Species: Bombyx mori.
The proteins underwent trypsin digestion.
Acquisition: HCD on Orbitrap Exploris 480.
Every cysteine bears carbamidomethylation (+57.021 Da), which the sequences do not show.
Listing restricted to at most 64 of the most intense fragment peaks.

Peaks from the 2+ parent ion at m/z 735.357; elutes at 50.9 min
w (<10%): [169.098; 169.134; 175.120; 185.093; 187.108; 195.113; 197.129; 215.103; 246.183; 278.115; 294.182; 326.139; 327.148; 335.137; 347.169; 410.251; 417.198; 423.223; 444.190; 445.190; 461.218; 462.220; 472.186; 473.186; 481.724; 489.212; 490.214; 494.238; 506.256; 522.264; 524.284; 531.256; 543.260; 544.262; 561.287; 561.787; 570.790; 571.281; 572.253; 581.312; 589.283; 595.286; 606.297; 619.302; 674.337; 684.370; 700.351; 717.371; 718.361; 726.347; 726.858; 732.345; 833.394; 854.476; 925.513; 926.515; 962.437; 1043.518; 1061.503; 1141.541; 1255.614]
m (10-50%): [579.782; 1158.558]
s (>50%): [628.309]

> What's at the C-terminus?
The residue is aspartate (D).

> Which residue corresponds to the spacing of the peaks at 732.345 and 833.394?
The observed gap, 101.049, agrees with the residue mass of threonine (T), 101.048.

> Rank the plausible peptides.
VDPPVETHTFGRD [0.99]

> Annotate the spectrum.
y_11²⁺: 628.309
y_10²⁺: 579.782
y_10: 1158.558
y_8: 962.437
y_7: 833.394
y_9: 1061.503
y_11: 1255.614
y_6: 732.345
y_5: 595.286
int. PV-CO: 169.134
int. PPVE: 423.223
int. PPV: 294.182
b_2: 215.103
a_2: 187.108
y_9²⁺: 531.256
int. PV: 197.129
y_4: 494.238
precursor-H2O²⁺: 726.347
int. PP: 195.113
y_3: 347.169
y_8²⁺: 481.724
y_10-NH3: 1141.541
y_7²⁺: 417.198

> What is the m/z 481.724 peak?
The peak at m/z 481.724 comes from y_8²⁺, that is, the last 8 residues (ETHTFGRD), charge 2+.